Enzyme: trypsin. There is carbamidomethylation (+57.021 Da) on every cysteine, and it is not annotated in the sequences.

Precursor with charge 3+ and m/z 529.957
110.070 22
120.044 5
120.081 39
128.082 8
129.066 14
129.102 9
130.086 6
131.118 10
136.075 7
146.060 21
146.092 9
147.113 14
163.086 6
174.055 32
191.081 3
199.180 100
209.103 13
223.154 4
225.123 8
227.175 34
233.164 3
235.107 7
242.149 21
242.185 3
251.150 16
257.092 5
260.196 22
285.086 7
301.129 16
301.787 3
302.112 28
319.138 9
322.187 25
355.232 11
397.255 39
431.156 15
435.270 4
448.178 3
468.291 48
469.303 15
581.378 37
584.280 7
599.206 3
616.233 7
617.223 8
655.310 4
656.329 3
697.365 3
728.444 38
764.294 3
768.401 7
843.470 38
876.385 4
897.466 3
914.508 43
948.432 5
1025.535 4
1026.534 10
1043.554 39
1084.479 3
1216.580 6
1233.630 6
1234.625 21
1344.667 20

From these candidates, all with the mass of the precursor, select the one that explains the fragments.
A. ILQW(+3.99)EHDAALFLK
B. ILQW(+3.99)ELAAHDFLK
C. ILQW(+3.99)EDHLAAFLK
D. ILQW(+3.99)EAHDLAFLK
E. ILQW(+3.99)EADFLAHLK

Selected: E, ILQW(+3.99)EADFLAHLK. Ion matches (b and y): 7 for A, 7 for B, 7 for C, 8 for D and 12 for E.

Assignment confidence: 0.90
Explained peaks: 110.070 immonium H, 120.081 immonium F, 129.102 y1-H2O, 130.086 y1-NH3, 147.113 y1, 199.180 a2, 209.103 internal AH, 223.154 internal HL-CO, 227.175 b2, 242.149 internal LQ, 242.185 y2-H2O, 251.150 internal HL, 260.196 y2, 319.138 internal QW(+3.99), 322.187 internal LAH, 355.232 b3, 397.255 y3, 435.270 internal LAHL, 468.291 y4, 581.378 y5, 728.444 y6, 843.470 y7, 914.508 y8, 1025.535 y9-H2O, 1043.554 y9, 1233.630 y10, 1344.667 y11-NH3